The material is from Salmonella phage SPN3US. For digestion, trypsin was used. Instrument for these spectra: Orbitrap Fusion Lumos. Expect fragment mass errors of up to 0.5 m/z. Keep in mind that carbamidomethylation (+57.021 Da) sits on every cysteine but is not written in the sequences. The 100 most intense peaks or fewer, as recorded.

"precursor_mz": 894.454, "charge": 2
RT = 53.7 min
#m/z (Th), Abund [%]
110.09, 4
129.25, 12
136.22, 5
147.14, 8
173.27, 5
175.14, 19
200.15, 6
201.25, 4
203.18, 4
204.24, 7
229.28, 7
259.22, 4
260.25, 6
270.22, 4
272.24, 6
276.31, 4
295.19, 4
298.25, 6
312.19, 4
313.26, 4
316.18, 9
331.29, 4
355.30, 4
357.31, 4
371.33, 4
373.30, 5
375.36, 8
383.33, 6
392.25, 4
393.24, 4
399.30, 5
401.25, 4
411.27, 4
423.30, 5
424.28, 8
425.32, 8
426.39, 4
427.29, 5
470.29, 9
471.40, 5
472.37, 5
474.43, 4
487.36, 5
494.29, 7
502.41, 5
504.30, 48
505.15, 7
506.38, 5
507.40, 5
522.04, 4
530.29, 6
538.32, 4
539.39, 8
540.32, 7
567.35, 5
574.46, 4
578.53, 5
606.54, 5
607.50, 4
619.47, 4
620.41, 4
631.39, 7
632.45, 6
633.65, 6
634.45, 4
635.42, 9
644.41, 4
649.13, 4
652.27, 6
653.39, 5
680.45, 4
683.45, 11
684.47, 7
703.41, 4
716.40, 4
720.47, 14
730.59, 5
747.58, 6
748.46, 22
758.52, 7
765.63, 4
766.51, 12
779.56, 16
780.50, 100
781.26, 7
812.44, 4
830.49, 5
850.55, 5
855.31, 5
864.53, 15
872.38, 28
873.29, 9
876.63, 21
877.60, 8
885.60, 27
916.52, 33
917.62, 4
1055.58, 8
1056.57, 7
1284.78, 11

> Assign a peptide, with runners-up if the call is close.
LDSITWRPVTDNNTR - 0.99

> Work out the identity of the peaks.
* 175.14 = y1
* 229.28 = b2
* 259.22 = y2-NH3
* 276.31 = y2
* 298.25 = b3-H2O
* 316.18 = b3
* 373.30 = y3-NH3
* 411.27 = b4-H2O
* 487.36 = y4-NH3
* 502.41 = a5
* 504.30 = y4
* 505.15 = y4 iso1
* 530.29 = b5
* 619.47 = y5
* 703.41 = y6-NH3
* 716.40 = b6
* 720.47 = y6
* 780.50 = y13++
* 872.38 = b7
* 873.29 = b7 iso1
* 885.60 = precursor-H2O++
* 916.52 = y8
* 917.62 = y8 iso1
* 1055.58 = y9-NH3
* 1284.78 = b11

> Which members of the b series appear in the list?
b2, b3, b5, b6, b7 and b11.

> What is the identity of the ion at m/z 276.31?
Ion y2 is the peak at m/z 276.31: the last 2 residues (TR), charge 1+.

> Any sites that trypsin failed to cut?
The peptide contains none.